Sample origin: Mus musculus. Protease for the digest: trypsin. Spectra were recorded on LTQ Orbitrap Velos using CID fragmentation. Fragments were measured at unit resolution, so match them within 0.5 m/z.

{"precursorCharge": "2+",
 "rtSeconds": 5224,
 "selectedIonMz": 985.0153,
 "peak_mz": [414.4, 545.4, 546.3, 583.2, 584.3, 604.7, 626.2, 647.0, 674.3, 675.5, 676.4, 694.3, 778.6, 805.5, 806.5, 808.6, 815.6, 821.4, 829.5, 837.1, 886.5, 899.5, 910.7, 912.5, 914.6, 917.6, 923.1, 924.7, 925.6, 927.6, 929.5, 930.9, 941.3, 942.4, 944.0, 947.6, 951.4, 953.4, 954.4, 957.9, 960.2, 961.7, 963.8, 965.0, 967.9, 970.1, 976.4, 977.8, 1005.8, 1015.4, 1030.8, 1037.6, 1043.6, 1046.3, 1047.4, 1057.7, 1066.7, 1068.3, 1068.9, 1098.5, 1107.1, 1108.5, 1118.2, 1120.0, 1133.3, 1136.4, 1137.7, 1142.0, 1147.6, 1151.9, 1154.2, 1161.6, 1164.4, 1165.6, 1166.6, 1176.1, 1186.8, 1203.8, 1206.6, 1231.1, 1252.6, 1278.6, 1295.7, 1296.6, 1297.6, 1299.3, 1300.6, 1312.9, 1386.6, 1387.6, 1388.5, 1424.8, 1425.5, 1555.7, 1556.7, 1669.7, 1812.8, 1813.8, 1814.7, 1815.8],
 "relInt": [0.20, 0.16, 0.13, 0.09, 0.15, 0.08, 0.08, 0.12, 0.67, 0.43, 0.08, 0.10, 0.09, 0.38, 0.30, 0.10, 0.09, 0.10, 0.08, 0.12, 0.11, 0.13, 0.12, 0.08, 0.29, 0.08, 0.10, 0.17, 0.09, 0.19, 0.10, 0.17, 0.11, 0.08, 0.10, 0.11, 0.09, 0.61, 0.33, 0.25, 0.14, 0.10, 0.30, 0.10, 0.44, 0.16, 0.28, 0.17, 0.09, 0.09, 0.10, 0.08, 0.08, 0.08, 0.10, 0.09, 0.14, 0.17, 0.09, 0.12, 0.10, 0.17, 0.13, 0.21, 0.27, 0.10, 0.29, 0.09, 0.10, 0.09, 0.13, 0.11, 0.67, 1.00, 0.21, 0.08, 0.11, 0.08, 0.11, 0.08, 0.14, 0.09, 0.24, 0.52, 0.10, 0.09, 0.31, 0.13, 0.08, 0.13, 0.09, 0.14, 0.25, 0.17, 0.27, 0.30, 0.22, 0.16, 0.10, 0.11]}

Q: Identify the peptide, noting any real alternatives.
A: [+229.1629]-AIMEMPSFYSPTLPR
Estimated confidence: 99%

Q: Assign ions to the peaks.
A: b2 414.4 | b3 545.4 | y5 or y10^2 583.2 | b4 674.3 | y13^2 778.6 | b5 805.5 | b8 1136.4 | y10-17 1147.6 | y10 1164.4 | y11-17 1278.6 | y11 1295.7 | b10 1386.6 | y12 1424.8 | y13 1555.7

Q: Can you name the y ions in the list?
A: y10, y11, y12 and y13.

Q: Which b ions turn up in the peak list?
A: b2, b3, b4, b5, b8 and b10.

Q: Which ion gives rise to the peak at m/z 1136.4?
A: The peak at m/z 1136.4 belongs to b8, i.e. the first 8 residues (AIMEMPSF), charge 1+.

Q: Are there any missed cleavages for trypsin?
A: Missed sites: 0.